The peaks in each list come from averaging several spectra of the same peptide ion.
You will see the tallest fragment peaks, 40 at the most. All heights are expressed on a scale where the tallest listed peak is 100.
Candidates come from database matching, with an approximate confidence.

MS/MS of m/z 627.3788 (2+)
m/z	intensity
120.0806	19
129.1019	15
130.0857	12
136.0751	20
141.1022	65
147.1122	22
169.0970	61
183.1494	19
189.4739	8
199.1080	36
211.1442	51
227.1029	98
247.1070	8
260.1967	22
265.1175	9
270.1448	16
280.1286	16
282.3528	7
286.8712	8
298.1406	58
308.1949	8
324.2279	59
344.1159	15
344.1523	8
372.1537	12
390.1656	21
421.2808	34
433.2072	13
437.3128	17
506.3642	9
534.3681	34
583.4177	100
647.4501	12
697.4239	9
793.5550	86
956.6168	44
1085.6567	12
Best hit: APEYPLPLIIK
Confidence: high
Modifications: none
Formula: C62H100N12O15
Intensity explained: 89%
Protein match: Desmocollin-1 (DSC1, Q08554)
Protein positions: 221-231
Species: Homo sapiens
Stretches of unproven order: A1-P2, P5-L6, P7-I9
Assigned peaks:
120.0806	19	?
129.1019	15	y1-H2O+
130.0857	12	y1-NH3+
136.0751	20	imm Y
141.1022	65	a2+
147.1122	22	y1+
169.0970	61	b2+
183.1494	19	int(PL-CO)
189.4739	8	?
199.1080	36	int(PE-CO)
211.1442	51	int(PL)
227.1029	98	int(PE)
247.1070	8	?
260.1967	22	y2+
265.1175	9	?
270.1448	16	a3+
280.1286	16	b3-H2O+
282.3528	7	?
286.8712	8	?
298.1406	58	b3+
308.1949	8	int(PLP)
324.2279	59	int(LPL)
344.1159	15	?
344.1523	8	?
372.1537	12	int(PEY-H2O)
390.1656	21	int(PEY)
421.2808	34	int(PLPL)
433.2072	13	?
437.3128	17	int(LPLI)
506.3642	9	?
534.3681	34	int(PLPLI)
583.4177	100	y5+
647.4501	12	int(PLPLII)
697.4239	9	?
793.5550	86	y7+
956.6168	44	y8+
1085.6567	12	y9+

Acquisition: Origin (species): Homo sapiens. MS/MS fragmentation: HCD.